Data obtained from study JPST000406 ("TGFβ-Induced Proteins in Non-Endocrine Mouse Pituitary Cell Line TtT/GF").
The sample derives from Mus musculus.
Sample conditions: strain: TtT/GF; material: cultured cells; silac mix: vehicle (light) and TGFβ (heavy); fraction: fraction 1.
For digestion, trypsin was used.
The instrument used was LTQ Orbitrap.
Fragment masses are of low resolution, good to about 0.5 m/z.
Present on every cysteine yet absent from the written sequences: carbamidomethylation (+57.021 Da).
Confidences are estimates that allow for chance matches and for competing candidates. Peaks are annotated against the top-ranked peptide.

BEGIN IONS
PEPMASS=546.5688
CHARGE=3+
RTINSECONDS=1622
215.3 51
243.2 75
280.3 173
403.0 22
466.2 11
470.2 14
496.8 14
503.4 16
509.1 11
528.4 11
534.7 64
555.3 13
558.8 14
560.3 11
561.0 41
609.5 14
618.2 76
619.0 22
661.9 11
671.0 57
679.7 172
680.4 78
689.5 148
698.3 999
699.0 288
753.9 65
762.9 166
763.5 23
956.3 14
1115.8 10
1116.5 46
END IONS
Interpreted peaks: 280.3 = y2 +VR[Label:13C(6)]; 561.0 = y10^2+; 618.2 = y11^2+ +D; 698.3 = y12^2+ +C; 762.9 = y13^2+ +E; 243.2 = b2 +IE; 403.0 = b3 +C; 679.7 = b12^2+; 689.5 = y12-H2O^2+; 753.9 = y13-H2O^2+; 671.0 = b12-H2O^2+; 215.3 = a2
Possible sequences:
1. IECDDK[Label:13C(6)]GDGSCDVR[Label:13C(6)] (99%)
Modifications: a heavy SILAC label on K6 and a heavy SILAC label on R14; Formula: C49[13C]12H100N20O28S2; Matched intensity: 75%; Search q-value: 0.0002; Observed mass: 1636.685 Da; Order not shown by the fragments: D5-D12, V13-R14